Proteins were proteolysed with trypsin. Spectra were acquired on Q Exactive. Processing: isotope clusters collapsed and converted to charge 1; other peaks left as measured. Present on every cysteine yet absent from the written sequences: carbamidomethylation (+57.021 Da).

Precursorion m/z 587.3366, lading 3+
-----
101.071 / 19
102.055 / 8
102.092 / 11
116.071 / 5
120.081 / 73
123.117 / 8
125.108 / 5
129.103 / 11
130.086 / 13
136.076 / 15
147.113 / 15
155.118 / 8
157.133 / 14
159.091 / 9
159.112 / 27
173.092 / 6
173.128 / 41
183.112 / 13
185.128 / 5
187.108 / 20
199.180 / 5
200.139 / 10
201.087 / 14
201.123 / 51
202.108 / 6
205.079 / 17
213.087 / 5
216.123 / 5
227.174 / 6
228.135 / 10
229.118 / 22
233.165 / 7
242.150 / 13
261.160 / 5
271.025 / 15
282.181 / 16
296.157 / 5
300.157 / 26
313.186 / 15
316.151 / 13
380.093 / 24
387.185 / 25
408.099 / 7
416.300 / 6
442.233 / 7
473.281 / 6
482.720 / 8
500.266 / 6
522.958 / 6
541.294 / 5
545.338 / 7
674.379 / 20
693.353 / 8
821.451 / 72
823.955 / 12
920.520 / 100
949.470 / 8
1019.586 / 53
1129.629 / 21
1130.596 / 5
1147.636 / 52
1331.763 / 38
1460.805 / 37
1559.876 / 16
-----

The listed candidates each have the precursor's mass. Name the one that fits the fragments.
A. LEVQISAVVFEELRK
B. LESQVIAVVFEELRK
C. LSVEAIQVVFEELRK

LSVEAIQVVFEELRK, labeled C. b and y ion matches: 8 for A, 8 for B and 14 for C.

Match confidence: 99%
Fragment assignments: 147.113: y1, 416.300: y3, 545.338: y4, 674.379: y5, 821.451: y6, 920.520: y7, 1019.586: y8, 1147.636: y9, 1331.763: y11, 1460.805: y12, 1559.876: y13, 823.955: y14^2, 201.123: b2, 500.266: b5, 129.103: y1-H2O, 130.086: y1-NH3, 200.139: y3-NH3^2, 1129.629: y9-H2O, 183.112: b2-H2O, 282.181: b3-H2O, 173.128: a2, 157.133: int AI-CO, 159.112: int SV-CO, 173.092: int EA-CO, 185.128: int AI, 187.108: int SV, 201.087: int EA, 228.135: int QV, 229.118: int VE, 242.150: int IQ, 300.157: int VEA, 313.186: int AIQ, 316.151: int SVE, 387.185: int SVEA, 101.071: Q immonium, 102.055: E immonium, 120.081: F immonium